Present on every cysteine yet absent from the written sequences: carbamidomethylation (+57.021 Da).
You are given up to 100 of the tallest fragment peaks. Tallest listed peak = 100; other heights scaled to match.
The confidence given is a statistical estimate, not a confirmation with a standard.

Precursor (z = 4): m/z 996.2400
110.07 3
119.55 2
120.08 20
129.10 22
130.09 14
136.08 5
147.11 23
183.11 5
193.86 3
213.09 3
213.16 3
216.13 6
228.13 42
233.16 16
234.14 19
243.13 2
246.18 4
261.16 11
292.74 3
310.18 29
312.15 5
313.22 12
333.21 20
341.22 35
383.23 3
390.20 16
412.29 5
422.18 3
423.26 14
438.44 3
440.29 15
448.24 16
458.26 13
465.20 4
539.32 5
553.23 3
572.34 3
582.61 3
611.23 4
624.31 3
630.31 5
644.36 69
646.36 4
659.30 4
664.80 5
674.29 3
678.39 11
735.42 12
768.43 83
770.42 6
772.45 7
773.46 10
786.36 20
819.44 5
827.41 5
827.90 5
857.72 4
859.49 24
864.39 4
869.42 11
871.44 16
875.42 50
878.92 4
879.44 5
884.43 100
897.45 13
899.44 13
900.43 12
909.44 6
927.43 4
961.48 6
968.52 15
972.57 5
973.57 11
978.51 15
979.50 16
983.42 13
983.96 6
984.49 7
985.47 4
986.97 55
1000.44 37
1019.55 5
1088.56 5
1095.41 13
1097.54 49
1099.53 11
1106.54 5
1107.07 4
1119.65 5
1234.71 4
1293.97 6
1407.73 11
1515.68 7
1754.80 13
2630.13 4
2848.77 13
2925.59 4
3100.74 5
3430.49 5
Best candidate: ETVHGVEFDFIPDVKGAVLVCDM[Oxidation]SSNFLSKPVDVSK 90%
Modifications: oxidation on M23 | Protein match: Phosphoserine aminotransferase (PSAT1, Q9Y617) | Species: Homo sapiens | Stretches of unproven order: E1-G16, A17-M23, S24-N26, P31-V32
Identified fragments: imm. H = 110.07, imm. F = 120.08, y1-H2O = 129.10, y1-NH3 = 130.09, y1 = 147.11, b2-H2O = 213.09, y2-H2O = 216.13, int. GAV = 228.13, y2 = 234.14, b3-H2O = 312.15, y3 = 333.21, int. GAVL = 341.22, y4 = 448.24, y6 = 644.36, y7 = 772.45, y8 = 859.49, y9 = 972.57, y20-H2O++ = 1097.54, y20++ = 1106.54, y10 = 1119.65, y13 = 1407.73

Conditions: The biological material was derived from Homo sapiens. Precursor fragmentation: HCD.